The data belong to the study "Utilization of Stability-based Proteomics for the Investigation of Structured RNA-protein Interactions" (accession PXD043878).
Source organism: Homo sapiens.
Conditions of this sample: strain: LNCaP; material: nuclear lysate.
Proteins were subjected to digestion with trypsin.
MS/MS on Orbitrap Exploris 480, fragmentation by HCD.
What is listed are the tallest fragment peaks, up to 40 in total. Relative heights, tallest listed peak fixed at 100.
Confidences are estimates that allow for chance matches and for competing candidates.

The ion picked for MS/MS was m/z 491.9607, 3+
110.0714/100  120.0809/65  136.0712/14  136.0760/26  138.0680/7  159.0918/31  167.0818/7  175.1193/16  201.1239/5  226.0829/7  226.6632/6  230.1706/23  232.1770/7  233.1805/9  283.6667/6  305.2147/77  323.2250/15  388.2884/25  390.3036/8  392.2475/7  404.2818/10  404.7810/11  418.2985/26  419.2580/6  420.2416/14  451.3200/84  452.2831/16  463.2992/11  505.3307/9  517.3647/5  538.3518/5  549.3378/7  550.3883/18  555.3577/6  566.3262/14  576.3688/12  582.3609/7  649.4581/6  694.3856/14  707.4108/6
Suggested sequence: [TMTpro]-FNQMVVK[TMTpro]
Conf.: 99%
Modified residues: a TMTpro tag on the N-terminus and a TMTpro tag on K7
Calculated mass: 1472.8671 Da
Mass error: -4.6 ppm
Bond coverage: 6 of 6
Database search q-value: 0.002
From protein: Rho-associated protein kinase 1 (ROCK1, Q13464)
Location: 1048-1054
Protein's organism: Homo sapiens
Order taken from the database: none
Annotation: 451.3200 (y(1)) | 305.2147 (intact tag) | 120.0809 (imm. F) | 550.3883 (y(2)) | 452.2831 (b(1)) | 566.3262 (b(2)) | 694.3856 (b(3)) | 649.4581 (y(3))